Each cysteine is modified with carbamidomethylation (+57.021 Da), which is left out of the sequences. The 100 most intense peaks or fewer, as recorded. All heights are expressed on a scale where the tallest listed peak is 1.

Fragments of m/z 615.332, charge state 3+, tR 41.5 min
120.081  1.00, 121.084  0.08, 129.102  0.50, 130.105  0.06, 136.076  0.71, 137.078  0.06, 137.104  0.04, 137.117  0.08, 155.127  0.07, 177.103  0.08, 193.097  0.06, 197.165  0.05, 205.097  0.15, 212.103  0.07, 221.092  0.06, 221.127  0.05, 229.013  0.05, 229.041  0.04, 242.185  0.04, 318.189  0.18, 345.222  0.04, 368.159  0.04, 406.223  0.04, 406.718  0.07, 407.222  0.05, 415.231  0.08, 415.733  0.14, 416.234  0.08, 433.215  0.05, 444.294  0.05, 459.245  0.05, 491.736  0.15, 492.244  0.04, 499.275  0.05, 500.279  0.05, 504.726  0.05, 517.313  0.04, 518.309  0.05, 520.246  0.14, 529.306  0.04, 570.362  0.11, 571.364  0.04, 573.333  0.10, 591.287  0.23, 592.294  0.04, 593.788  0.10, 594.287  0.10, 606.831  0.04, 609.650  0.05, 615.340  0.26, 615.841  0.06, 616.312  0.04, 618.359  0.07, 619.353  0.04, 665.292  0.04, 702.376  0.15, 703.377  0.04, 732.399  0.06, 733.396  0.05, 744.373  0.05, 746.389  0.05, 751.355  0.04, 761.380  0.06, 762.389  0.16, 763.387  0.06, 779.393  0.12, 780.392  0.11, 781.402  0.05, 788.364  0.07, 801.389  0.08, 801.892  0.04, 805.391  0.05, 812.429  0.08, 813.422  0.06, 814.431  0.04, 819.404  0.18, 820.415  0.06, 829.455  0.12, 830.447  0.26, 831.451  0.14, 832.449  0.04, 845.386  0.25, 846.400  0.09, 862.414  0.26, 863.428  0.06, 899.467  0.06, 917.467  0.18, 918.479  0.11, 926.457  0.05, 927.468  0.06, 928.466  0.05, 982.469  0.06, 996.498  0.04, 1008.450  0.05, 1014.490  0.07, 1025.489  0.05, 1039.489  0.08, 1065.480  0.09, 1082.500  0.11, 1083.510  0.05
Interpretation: KQLTVTQQSQEEVARV 0.90
Modifications: none
Elemental formula: C77H134N24O28
Theoretical neutral mass: 1842.9799 Da
Explained intensity: 28%
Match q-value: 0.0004
Order not shown by the fragments: K1-V5, T6-Q8, A14-V16
Peaks accounted for: 345.222 y3 +ARV, 444.294 y4 +V, 573.333 y5 +E, 702.376 y6 +E, 830.447 y7 +Q, 917.467 y8 +S, 459.245 y8²⁺, 570.362 b5, 812.429 y7-H2O, 813.422 y7-NH3, 406.718 y7-H2O²⁺, 899.467 y8-H2O, 120.081 b2-H2O²⁺, 499.275 b9-NH3²⁺, 609.650 prec-NH3³⁺, 407.222 y7-H2O²⁺ isotope, 571.364 b5 isotope, 703.377 y6 isotope, 814.431 y7-NH3 isotope, 831.451 y7 isotope, 832.449 y7 2nd isotope, 918.479 y8 isotope
Likely interfering peptide: KLTFDSSFSPNTGKKNA, charge 3, m/z 614.65; its peaks: 242.185 b2, 517.313 y5, 618.359 y6, 732.399 y7, 779.393 b7, 829.455 y8, 926.457 b8

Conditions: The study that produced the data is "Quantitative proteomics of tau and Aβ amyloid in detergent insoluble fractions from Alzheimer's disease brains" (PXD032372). Taxon: Homo sapiens. The sample: material: frontal cortex; clinical group: Alzheimer's disease. Protease used: Lys-N. These are HCD spectra acquired on Orbitrap Eclipse.